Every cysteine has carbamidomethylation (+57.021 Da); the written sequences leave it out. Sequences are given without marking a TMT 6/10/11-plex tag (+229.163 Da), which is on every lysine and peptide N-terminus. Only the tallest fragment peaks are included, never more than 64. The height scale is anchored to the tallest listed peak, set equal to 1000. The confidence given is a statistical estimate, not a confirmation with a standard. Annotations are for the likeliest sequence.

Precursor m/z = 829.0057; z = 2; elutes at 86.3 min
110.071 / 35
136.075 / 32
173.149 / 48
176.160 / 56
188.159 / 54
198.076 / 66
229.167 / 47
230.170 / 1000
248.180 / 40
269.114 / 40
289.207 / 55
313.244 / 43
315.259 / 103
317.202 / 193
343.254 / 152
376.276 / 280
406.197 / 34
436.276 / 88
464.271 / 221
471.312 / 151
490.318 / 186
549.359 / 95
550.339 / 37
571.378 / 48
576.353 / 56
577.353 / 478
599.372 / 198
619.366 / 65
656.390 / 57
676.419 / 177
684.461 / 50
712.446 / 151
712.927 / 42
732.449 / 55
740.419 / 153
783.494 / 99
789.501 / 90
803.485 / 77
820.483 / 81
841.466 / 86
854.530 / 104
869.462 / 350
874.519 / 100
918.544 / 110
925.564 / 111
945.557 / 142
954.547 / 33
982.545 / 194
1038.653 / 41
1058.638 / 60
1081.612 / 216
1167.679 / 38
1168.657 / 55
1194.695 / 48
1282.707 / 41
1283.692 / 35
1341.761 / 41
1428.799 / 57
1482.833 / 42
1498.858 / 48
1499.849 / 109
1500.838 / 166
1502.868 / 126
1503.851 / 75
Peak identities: 376.276 (y1 +K); 490.318 (y2 +N); 619.366 (y3 +E); 732.449 (y4 +L); 803.485 (y5 +A); 874.519 (y6 +A); 945.557 (y7 +A); 1058.638 (y8 +I); 343.254 (b1 +L); 471.312 (b2 +Q); 599.372 (b3 +Q); 712.446 (b4 +I); 783.494 (b5 +A); 854.530 (b6 +A); 925.564 (b7 +A); 1038.653 (b8 +L); 1167.679 (b9 +E); 464.271 (y7-H2O²⁺); 315.259 (a1); 571.378 (a3); 684.461 (a4); 820.483 (precursor-NH3²⁺); 230.170 (cleaved tag)
First choice: LQQIAAALENK (99%)
Mods: only the fixed ones
Formula: C68[13C]8H131N17[15N]2O21
Theoretical neutral mass: 1655.9976 Da
Precursor error: -0.5 ppm
Matched intensity: 48%
Residues whose order the peaks leave open: none

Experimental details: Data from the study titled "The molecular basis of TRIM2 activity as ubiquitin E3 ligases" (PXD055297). The study's record names Homo sapiens and Mus musculus. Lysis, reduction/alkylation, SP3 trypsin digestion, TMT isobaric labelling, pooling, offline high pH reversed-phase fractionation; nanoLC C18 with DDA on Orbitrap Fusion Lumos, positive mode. Conditions of this sample: method: TMT isobaric labelling, high pH reversed-phase fractionation, nanoLC-MS/MS DDA; fraction: fraction 7. For digestion, trypsin was used. The technique used to fragment the peptides was HCD.